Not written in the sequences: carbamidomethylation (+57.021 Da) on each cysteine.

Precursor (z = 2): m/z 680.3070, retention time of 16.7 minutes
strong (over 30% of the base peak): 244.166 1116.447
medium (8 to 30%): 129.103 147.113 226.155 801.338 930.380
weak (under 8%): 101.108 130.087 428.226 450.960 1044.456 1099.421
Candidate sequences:
1. RAAEEEDEADPK, probability 0.90
Modifications: none
Formula: C54H86N16O25
Calculated monoisotopic mass: 1358.5950 Da
Error: +3.3 ppm
Measured neutral mass: 1358.599 Da
Residues whose order the peaks leave open: R1-E4, E5-D7, A9-D10
What each peak is: 101.108 (imm. K); 129.103 (y(1)-H2O); 130.087 (y(1)-NH3); 147.113 (y(1)); 226.155 (y(2)-H2O); 244.166 (y(2)); 428.226 (b(4)); 801.338 (b(7)); 930.380 (b(8)); 1099.421 (b(10)-NH3); 1116.447 (b(10))

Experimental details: The sample is from Equus caballus. Conditions of this sample: material: synovial fluid; extract: ProteoMiner depleted. Proteins were cut into peptides with trypsin. Instrument used: Q Exactive.